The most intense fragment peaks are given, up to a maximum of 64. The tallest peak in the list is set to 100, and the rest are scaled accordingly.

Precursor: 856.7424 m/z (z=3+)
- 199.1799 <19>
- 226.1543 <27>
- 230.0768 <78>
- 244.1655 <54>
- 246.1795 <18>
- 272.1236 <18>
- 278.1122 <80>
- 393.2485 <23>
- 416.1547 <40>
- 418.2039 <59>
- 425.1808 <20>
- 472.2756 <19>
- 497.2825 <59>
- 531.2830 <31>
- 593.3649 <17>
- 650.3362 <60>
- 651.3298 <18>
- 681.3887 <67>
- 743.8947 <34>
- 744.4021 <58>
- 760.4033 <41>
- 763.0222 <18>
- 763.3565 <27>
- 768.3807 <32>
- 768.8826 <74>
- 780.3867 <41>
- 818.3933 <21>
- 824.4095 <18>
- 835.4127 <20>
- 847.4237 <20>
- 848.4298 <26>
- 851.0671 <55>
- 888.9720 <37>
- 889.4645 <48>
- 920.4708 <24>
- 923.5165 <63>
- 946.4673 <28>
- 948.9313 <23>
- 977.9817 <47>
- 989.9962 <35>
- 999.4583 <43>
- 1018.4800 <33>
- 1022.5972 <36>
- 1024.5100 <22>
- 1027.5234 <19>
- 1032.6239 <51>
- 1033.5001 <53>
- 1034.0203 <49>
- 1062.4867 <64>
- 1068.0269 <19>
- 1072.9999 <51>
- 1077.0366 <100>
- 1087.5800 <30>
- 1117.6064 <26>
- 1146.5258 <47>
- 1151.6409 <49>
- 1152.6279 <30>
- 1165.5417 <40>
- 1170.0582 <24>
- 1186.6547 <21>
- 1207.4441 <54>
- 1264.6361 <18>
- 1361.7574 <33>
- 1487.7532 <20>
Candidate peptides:
* DNWSSSDGKDDPIEVSKDSIFVK (0.99)
Elemental formula: C111H170N28O42
Error: +1.0 ppm
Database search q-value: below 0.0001
Protein: Nuclear pore complex protein Nup133 (NUP133, Q8WUM0)
Location: 1081-1103
Protein's organism: Homo sapiens
Observed mass: 2567.205 Da
Residues the ladder does not order: G8-D11, P12-I13, S16-D18, S19-I20, V22-K23
Assigned peaks:
| m/z | ion |
|---|---|
| 230.0768 | b(2) |
| 246.1795 | y(2) |
| 393.2485 | y(3) |
| 416.1547 | b(3) |
| 593.3649 | y(5) |
| 681.3887 | y(12)²⁺ |
| 780.3867 | y(21)³⁺ |
| 818.3933 | y(22)³⁺ |
| 851.0671 | p-NH3³⁺ |
| 888.9720 | y(16)²⁺ |
| 923.5165 | y(8) |
| 946.4673 | y(17)²⁺ |
| 989.9962 | y(18)²⁺ |
| 1022.5972 | y(9) |
| 1024.5100 | y(19)-H2O²⁺ |
| 1033.5001 | y(19)²⁺ |
| 1068.0269 | y(20)-H2O²⁺ |
| 1077.0366 | y(20)²⁺ |
| 1151.6409 | y(10) |
| 1170.0582 | y(21)²⁺ |
| 1207.4441 | b(11) |
| 1361.7574 | y(12) |

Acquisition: The study covers Homo sapiens and Mus musculus. Digested with trypsin. Mass spectrometer: Q Exactive.